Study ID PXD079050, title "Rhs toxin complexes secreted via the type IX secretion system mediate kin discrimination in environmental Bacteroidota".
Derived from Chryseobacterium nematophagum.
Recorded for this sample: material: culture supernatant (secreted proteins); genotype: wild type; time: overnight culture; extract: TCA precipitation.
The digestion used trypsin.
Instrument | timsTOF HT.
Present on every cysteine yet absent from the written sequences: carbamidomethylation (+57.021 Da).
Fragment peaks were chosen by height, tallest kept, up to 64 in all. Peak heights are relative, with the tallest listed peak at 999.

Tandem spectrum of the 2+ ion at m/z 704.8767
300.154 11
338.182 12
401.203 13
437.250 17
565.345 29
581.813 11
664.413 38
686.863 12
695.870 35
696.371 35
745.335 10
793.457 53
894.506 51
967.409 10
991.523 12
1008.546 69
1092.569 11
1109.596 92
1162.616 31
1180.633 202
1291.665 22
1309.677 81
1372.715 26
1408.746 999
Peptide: VEATNTEVKVYR
Reliability: 0.99
PTMs: none
Formula: C61H101N17O21
Theoretical neutral mass: 1407.7358 Da
Error: +2.2 ppm
Precursor neutral mass: 1407.739 Da
Peptide ends: one end was not made by the enzyme
Stretches of unproven order: Y11-R12
Marked peaks:
- 300.154: b3+
- 338.182: y2+
- 401.203: b4+
- 437.250: y3+
- 565.345: y4+
- 581.813: y10-H2O++
- 664.413: y5+
- 695.870: parent-H2O++
- 696.371: parent-H2O++ isotope
- 745.335: b7+
- 793.457: y6+
- 894.506: y7+
- 991.523: y8-NH3+
- 1008.546: y8+
- 1092.569: y9-NH3+
- 1109.596: y9+
- 1162.616: y10-H2O+
- 1180.633: y10+
- 1291.665: y11-H2O+
- 1309.677: y11+
- 1408.746: parent+